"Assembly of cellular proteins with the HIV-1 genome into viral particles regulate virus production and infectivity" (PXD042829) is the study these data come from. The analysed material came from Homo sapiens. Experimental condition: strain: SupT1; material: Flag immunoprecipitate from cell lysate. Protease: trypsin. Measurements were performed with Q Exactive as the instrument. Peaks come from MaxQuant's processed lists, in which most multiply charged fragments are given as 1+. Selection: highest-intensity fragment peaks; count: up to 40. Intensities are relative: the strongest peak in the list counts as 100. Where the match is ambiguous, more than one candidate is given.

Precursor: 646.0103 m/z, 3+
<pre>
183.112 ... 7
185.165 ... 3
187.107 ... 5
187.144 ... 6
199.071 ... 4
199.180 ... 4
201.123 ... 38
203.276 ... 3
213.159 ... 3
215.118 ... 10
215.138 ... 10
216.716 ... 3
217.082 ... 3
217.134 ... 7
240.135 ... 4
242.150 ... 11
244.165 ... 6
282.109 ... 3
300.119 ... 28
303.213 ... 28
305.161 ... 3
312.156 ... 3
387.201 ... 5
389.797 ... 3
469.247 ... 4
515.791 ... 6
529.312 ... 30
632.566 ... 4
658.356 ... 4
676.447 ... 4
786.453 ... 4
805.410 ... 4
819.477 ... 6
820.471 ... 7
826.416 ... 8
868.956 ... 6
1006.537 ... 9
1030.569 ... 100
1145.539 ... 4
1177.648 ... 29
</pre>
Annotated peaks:
- b2-H2O, 183.11
- TL-CO internal, 187.14
- DT-H2O internal, 199.07
- b2, 201.12
- TL internal, 215.14
- DT internal, 217.08
- LQ internal, 242.15
- y2, 303.21
- y8++, 515.79
- y4, 529.31
- y5, 658.36
- y6, 786.45
- y8, 1030.57
- y9, 1177.65
Top hit: SLDTTLQFPFKEPEKR [0.90]
Molecular formula: C88H138N22O27
Theoretical neutral mass: 1935.0102 Da
Precursor error: -0.6 ppm
Share of listed intensity explained: 65%
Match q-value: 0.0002
Taxon: Homo sapiens
Neutral mass: 1935.009 Da
Order not shown by the fragments: S1-L2, D3-Q7, P9-F10, P13-E14, K15-R16